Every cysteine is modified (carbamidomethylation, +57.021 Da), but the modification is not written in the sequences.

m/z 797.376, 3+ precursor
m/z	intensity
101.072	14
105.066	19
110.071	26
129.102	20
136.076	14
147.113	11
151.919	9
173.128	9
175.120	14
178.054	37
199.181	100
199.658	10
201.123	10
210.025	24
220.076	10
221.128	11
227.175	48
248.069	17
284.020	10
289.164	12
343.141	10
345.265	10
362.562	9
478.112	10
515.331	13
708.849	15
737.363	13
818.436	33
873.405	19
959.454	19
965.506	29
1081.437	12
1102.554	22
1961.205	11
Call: ILSCGNGGSAGDAQHFSSELLNR
Probability: 90%
Modified residues: only the fixed ones
Elemental formula: C98H156N32O36S
Monoisotopic mass: 2389.1081 Da
Cleavages seen: 10 of 22
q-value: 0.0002
Precursor neutral mass: 2389.106 Da
Fragment ions: 175.120 -> y1; 289.164 -> y2; 515.331 -> y4; 818.436 -> y7; 965.506 -> y8; 1102.554 -> y9; 708.849 -> y12++; 737.363 -> y13++; 873.405 -> y17++; 227.175 -> b2; 199.181 -> a2; 173.128 -> int LS-CO; 201.123 -> int LS; 220.076 -> int SC-CO; 248.069 -> int SC; 101.072 -> imm Q; 110.071 -> imm H

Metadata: Enzyme: trypsin. The data come from Orbitrap Fusion. Peaks come from MaxQuant's processed lists, in which most multiply charged fragments are given as 1+.